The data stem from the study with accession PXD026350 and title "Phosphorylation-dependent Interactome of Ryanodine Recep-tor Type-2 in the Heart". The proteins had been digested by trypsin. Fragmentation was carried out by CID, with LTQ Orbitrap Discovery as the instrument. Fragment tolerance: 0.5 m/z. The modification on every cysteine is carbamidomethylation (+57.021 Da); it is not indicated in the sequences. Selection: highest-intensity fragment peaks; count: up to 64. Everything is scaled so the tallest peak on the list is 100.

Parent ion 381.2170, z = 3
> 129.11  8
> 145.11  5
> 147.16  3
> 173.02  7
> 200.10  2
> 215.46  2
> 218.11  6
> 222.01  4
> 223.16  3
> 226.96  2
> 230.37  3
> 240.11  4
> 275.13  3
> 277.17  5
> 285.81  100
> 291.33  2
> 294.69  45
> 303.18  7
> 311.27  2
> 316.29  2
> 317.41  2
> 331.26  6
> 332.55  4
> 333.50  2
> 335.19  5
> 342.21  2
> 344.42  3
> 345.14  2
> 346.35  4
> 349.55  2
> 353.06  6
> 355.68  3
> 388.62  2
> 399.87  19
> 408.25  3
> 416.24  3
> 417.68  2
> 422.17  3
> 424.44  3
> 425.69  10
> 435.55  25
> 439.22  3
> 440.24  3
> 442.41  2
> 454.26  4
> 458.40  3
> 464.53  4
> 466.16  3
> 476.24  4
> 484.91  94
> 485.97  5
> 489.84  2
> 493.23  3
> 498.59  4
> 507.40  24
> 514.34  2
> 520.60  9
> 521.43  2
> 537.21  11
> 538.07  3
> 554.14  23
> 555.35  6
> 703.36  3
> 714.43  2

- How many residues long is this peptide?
  9 amino acid residues.

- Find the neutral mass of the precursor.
  The m/z less the proton mass (1.00728), all multiplied by 3, is 1140.629 Da.

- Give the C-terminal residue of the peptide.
  The residue is lysine (K).

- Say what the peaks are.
  y1 +K: 147.16
y2 +A: 218.11
y3 +I: 331.26
y5++ +EK: 294.69
y6 +D: 703.36
y7++ +F: 425.69
y8++ +Y: 507.40
b3 +KYF: 439.22
b4 +D: 554.14
y5-H2O++: 285.81
b4-NH3: 537.21
b4-NH3 isotope: 538.07

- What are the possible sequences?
  KYFDEKIAK [near certain, 99%]

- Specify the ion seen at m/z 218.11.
  At m/z 218.11: y2, corresponding to the last 2 residues (AK), charge 1+.

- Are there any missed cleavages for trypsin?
  2, namely after K1 and K6.